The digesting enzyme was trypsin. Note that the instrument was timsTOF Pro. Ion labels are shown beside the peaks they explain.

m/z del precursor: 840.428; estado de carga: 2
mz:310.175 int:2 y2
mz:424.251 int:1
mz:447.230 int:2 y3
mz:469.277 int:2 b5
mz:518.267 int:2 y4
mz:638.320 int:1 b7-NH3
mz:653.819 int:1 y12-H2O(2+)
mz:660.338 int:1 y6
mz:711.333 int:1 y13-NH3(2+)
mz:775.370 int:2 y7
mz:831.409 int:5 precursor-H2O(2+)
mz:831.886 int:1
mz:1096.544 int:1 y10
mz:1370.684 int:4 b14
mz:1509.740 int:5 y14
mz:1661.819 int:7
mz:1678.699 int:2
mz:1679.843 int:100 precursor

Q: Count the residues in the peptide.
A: Residues: 16.

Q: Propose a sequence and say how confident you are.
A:
1) GLANLDAHLDAAAHYK - high

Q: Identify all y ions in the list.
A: y2, y3, y4, y6, y7, y10 and y14.